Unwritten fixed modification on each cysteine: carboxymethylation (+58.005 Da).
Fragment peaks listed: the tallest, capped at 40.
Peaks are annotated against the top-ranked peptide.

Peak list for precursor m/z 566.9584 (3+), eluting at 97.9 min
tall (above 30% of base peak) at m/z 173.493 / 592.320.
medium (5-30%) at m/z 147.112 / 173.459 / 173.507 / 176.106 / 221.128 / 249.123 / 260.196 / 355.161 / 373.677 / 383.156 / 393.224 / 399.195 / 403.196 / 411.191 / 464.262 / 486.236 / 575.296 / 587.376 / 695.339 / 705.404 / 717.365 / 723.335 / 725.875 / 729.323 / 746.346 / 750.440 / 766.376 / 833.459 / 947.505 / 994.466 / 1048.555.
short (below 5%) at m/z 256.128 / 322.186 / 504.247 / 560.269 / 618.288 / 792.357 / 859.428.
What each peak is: y2 = 322.186, y3 = 393.224, y4 = 464.262, y5 = 592.320, y6 = 705.404, y7 = 833.459, y8 = 947.505, y9 = 1048.555, y13^2 = 725.875, b2 = 249.123, b4 = 403.196, b5 = 504.247, b9 = 994.466, y5-NH3 = 575.296, y13-NH3^2 = 717.365, b5-H2O = 486.236, a2 = 221.128, TPG internal = 256.128, PGTFTN internal = 618.288
First choice: FTPGTFTNQIQAAFR, probability 0.99
PTMs: none | Molecular formula: C78H115N21O22 | Backbone bonds with an ion: 11 of 14 | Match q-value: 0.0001 | Stretches of unproven order: F1-T2, P3-G4, F14-R15

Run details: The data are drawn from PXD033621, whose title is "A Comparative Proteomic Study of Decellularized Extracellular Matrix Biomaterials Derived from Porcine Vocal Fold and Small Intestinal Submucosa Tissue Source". Taxon: Sus scrofa. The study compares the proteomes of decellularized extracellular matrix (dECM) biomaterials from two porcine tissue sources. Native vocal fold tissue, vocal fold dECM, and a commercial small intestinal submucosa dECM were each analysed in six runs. Recorded for this sample: material: small intestinal submucosa; treatment: decellularized (commercial). Peptides were produced with trypsin as the protease. Acquisition instrument: Orbitrap Fusion.